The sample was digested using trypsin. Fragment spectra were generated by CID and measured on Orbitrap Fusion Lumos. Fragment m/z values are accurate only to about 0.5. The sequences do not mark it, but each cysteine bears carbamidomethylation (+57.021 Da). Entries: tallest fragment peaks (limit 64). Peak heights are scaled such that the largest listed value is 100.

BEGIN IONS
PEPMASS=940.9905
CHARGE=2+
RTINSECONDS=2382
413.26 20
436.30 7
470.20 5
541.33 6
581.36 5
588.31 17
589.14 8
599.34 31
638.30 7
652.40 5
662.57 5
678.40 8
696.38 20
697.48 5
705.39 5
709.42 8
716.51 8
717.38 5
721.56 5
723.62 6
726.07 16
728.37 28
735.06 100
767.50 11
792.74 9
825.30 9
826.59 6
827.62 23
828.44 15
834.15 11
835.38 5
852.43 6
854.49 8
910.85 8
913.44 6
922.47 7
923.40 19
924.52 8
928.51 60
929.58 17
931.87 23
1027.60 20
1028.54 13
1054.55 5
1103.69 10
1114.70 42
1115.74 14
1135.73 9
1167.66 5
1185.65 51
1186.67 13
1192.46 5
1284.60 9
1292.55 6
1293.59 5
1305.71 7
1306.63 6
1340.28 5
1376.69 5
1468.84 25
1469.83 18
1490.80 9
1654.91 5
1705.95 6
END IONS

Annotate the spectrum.
599.34 y5
728.37 y6 +E
928.51 y8 +TV
1027.60 y9 +V
1114.70 y10 +S
1185.65 y11 +A
1284.60 y12 +V
735.06 y14^2+ +PS
792.74 y15^2+ +D
1654.91 y16 +A
696.38 b7
767.50 b8 +A
854.49 b9 +S
1054.55 b11 +VT
581.36 y5-H2O
1167.66 y11-H2O
726.07 y14-H2O^2+
678.40 b7-H2O
1135.73 b12-H2O
826.59 a9
413.26 y3 or b4
1468.84 y14 or b15
931.87 p-H2O^2+
697.48 b7 isotope
929.58 y8 isotope
1028.54 y9 isotope
1115.74 y10 isotope
1186.67 y11 isotope

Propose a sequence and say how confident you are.
LIADPSVASVTVEGEHTR
Certainty: 99%
Other candidates: nothing close

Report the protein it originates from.
Adhesin domain-containing protein (L860_09760, A0A9X5R2A9), residues 12 to 29.